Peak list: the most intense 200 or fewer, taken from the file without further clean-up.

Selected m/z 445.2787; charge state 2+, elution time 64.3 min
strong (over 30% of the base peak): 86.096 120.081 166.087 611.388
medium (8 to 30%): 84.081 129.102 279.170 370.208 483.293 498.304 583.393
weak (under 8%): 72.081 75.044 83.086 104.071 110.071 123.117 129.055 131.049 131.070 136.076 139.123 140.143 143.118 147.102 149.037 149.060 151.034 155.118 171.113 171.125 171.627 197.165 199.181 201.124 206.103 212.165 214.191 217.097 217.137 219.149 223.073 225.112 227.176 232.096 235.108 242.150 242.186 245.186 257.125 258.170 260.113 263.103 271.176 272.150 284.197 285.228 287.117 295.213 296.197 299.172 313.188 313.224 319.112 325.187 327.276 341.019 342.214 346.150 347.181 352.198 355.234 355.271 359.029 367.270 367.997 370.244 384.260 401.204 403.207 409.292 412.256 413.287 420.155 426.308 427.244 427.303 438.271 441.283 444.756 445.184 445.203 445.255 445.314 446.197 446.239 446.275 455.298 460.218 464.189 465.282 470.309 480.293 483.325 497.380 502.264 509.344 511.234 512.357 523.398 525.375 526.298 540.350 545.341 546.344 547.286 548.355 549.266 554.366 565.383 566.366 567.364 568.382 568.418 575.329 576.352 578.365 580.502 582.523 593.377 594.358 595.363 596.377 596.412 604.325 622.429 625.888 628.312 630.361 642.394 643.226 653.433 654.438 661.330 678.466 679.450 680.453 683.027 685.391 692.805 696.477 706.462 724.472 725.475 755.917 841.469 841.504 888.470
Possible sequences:
- KIAGAGLLF (prob. 99%)
PTMs: none
Elemental formula: C43H72N10O10
Protein's organism: Homo sapiens
Ions assigned: 84.081 K-NH3 immonium, 86.096 L/I immonium, 120.081 F immonium, 143.118 int. GL-CO, 166.087 y1, 171.113 int. GL, 199.181 int. LL-CO, 214.191 a2, 227.176 int. LL, 242.150 int. IAG, 242.186 b2, 257.125 int. AGAG, 279.170 y2, 284.197 int. GLL, 285.228 a3, 295.213 b3-H2O, 296.197 b3-NH3, 299.172 int. GAGL, 313.188 int. IAGA, 313.224 b3, 355.234 int. AGLL, 370.244 b4, 413.287 a5, 441.283 b5, 470.309 a6, 480.293 b6-H2O, 498.304 b6, 583.393 a7, 593.377 b7-H2O, 594.358 b7-NH3, 595.363 b7-NH3 13C, 611.388 b7, 696.477 a8, 706.462 b8-H2O, 724.472 b8, 725.475 b8 13C

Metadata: Species in the dataset: Homo sapiens and Human immunodeficiency virus 1. Conditions of this sample: strain: CD4.221-C*12:02; material: B lymphoblastoid cells; treatment: HIV-1 NL4-3 PolV472A infection; genotype: virus Pol V472A mutant; time: 3 days post infection; extract: HLA class I peptides (W6/32 immunoprecipitation); fraction: even fraction pool. Digestion enzyme: none used. The experiment used Q Exactive HF as its mass spectrometer.